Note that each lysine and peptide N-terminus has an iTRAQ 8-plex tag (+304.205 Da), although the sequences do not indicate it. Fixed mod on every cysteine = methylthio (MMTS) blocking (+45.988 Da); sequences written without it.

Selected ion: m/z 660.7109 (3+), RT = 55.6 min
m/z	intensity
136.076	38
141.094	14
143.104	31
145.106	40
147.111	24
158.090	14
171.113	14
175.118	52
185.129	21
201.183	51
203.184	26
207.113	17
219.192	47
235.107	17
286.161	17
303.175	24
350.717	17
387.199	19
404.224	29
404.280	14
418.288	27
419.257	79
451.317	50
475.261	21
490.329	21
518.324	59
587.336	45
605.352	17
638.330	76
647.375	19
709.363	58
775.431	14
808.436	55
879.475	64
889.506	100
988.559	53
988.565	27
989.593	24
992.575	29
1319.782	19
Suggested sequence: NVSLGNVLAVAYATQR
Estimated probability: 99%
Other candidates: none found
Modifications: only the fixed ones | Calculated mass: 1979.1107 Da | Error: +0.1 ppm | Matched intensity: 63% | Bond coverage: 13 of 15 | From protein: Dipeptidyl peptidase 3 (DPP3, Q9NY33) | Protein's organism: Homo sapiens | Observed mass: 1979.111 Da
Assigned peaks: 136.076 (imm. Y) | 158.090 (y(1)-NH3) | 171.113 (int LG) | 175.118 (y(1)) | 185.129 (int LA) | 207.113 (int AY-CO) | 235.107 (int AY) | 303.175 (y(2)) | 387.199 (y(3)-NH3) | 404.224 (y(3)) | 419.257 (b(1)) | 475.261 (y(4)) | 490.329 (a(2)) | 518.324 (b(2)) | 587.336 (b(3)-H2O) | 605.352 (b(3)) | 638.330 (y(5)) | 709.363 (y(6)) | 808.436 (y(7)) | 879.475 (y(8)) | 889.506 (b(6)) | 988.565 (b(7))

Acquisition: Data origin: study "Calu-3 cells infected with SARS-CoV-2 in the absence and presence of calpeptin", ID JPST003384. The sample derives from Homo sapiens. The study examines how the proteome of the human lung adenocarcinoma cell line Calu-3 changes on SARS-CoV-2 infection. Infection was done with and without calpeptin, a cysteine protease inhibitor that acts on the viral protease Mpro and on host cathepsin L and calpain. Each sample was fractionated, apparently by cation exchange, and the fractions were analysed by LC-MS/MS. Conditions of this sample: strain: Calu-3; material: cells. Protease used: trypsin. The experiment used TripleTOF 5600 as its mass spectrometer.